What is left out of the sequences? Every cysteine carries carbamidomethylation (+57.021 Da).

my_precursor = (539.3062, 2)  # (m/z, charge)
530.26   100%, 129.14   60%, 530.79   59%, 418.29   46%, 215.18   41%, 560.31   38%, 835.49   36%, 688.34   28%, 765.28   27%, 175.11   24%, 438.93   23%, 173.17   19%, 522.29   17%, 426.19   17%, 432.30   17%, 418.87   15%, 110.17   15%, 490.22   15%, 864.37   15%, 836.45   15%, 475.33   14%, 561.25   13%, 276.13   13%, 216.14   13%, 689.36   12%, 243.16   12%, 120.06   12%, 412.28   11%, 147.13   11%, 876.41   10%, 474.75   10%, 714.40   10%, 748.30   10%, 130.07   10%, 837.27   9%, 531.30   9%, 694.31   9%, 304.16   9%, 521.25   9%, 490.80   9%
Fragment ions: 175.11: y1; 304.16: y2; 432.30: y3; 560.31: y4; 688.34: y5; 835.49: y6; 418.29: y6^2; 474.75: y7^2; 243.16: b2; 215.18: a2; 530.26: parent-H2O^2; 120.06: imm(F); 561.25: y4 13C; 689.36: y5 13C; 836.45: y6 13C
ID: EIFKQKER
Conf.: 0.99
PTMs: none | Formula: C48H80N14O14 | Calculated mass: 1076.5978 Da | Error: +0.0 ppm | Intensity explained: 49% | Bond coverage: 7 of 7 | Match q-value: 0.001 | Organism: Homo sapiens | Measured neutral mass: 1076.598 Da | Order taken from the database: none

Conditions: The origin of the sample is Homo sapiens. Pilot clinical proteomics study testing whether proteins measured in residual ThinPrep cervical cytology samples (notably MCM3 and EVPL) can discriminate women with no lesion (NILM), ASC-US and low-grade lesion or worse (≥LSIL). These runs are the label-free DDA shotgun analyses of individual patient ThinPrep samples, measured in monthly batches on two Orbitrap instruments; targeted PRM was used for quantification. Digested with trypsin. Low-resolution MS/MS; allow 0.5 m/z on fragment masses.